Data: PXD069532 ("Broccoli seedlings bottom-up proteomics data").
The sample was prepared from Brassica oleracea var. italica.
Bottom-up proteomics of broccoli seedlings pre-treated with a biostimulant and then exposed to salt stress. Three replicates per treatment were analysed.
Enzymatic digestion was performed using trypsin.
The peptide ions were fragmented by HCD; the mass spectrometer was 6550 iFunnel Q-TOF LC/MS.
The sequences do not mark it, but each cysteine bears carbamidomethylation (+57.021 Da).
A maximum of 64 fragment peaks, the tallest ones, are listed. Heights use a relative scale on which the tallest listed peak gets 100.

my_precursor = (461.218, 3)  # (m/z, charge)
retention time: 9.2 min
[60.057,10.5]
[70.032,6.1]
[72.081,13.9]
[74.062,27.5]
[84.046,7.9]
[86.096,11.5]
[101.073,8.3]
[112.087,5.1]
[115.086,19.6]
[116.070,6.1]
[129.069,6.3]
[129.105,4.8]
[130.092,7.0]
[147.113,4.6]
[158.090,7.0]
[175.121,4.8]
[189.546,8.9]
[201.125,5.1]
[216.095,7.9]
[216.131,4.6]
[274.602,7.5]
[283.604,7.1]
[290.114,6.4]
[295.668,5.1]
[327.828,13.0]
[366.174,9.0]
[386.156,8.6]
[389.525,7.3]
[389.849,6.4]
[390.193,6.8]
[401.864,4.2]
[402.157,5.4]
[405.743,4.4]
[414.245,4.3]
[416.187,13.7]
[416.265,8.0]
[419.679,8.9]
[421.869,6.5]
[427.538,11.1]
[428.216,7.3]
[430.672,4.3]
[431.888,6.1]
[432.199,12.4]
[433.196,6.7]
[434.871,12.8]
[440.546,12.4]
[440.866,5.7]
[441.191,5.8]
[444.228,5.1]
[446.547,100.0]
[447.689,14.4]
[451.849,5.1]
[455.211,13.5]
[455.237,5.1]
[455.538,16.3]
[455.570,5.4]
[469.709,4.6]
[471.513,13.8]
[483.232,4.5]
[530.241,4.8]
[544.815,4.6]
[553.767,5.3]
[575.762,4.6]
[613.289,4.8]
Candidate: NSARCFAVEAEK, 0.25
Neutral mass: 1380.632 Da
Marked peaks: {"72.081": "imm(V)", "112.087": "imm(R-NH3)", "147.113": "y1", "455.211": "precursor-H2O+++", "553.767": "b10++"}